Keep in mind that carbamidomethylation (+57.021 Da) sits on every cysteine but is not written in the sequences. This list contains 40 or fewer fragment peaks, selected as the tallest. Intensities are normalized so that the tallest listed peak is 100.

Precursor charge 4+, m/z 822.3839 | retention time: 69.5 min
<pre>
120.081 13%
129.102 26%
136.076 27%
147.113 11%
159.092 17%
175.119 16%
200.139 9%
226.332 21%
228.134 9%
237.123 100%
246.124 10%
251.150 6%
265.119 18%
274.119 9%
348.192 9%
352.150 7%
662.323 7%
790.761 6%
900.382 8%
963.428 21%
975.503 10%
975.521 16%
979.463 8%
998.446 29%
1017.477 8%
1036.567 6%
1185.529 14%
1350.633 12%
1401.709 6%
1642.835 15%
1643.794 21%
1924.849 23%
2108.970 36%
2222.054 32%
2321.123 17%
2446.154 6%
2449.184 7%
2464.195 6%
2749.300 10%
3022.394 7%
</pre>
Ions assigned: 175.119 [y1+ +R], 975.521 [y8+], 1350.633 [y11+ +MED], 1924.849 [y16+], 998.446 [y17++ +A], 2108.970 [y18+ +L], 2222.054 [y19+ +I], 2321.123 [y20+ +V], 2449.184 [y21+ +Q], 2749.300 [y24+ +DNA], 3022.394 [y26+ +SW], 265.119 [b2+ +TY], 352.150 [b3+ +S], 237.123 [a2+], 200.139 [int QV-CO], 228.134 [int QV], 246.124 [int SW-CO], 274.119 [int SW], 136.076 [imm Y], 159.092 [imm W]
Top candidate: TYSWDNAQVILAGNKCDMEDERVVSTER 0.90
PTMs: only the fixed ones; Elemental formula: C137H216N40O50S2; Theoretical neutral mass: 3285.5030 Da; Matched intensity: 65%; Backbone bonds with an ion: 12 of 27; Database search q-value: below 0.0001; Protein match: Ras-related protein Rab-3C (Rab3c, P62824); Organism: Rattus norvegicus; Order not shown by the fragments: T1-Y2, D5-A7, G13-D17, M18-D20, E21-E27

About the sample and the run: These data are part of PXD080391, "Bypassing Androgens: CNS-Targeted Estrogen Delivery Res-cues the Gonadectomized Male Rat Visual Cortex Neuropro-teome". The sample was taken from Rattus norvegicus. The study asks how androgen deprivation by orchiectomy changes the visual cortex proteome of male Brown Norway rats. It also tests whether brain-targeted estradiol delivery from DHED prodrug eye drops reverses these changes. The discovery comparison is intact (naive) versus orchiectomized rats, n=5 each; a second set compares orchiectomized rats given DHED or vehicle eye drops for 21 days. Sample conditions: strain: Brown Norway; material: visual cortex; treatment: orchiectomy. The digesting enzyme was trypsin. Run on Orbitrap Exploris 480.